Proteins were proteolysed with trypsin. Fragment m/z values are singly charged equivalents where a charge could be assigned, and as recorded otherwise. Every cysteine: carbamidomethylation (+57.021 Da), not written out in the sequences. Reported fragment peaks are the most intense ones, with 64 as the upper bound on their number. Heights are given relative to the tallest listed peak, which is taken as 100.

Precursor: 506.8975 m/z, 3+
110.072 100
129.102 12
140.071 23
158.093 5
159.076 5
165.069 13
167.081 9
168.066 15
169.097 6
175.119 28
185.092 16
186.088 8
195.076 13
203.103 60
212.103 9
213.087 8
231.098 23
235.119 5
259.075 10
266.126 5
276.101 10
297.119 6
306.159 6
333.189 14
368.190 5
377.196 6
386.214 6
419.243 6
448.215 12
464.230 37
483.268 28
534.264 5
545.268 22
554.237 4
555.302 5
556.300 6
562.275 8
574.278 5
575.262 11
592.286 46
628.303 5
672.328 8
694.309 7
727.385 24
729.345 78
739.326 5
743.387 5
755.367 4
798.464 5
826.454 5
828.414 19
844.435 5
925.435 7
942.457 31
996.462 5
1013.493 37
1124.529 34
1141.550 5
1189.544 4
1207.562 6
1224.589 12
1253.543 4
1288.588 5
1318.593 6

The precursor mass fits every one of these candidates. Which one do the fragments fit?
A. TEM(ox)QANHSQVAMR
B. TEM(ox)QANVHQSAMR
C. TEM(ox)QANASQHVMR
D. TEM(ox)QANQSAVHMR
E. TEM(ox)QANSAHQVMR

B
Per candidate, the matched b and y ions number 9 for A, 12 for B, 8 for C, 8 for D and 8 for E.

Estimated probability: 99%
Peaks accounted for: 110.07 imm H, 158.09 y1-NH3, 159.08 int(SA), 175.12 y1, 186.09 int(AN), 203.10 a2, 213.09 b2-H2O, 231.10 b2, 266.13 int(HQ), 276.10 int(M(ox)Q), 306.16 y2, 377.20 y3, 464.23 y4, 562.28 y10-H2O++, 574.28 y5-H2O, 575.26 y5-NH3, 592.29 y5, 729.35 y6, 828.41 y7, 925.44 y8-NH3, 942.46 y8, 996.46 y9-NH3, 1013.49 y9, 1124.53 y10-NH3, 1141.55 y10, 1224.59 y11-CH4SO, 1288.59 y11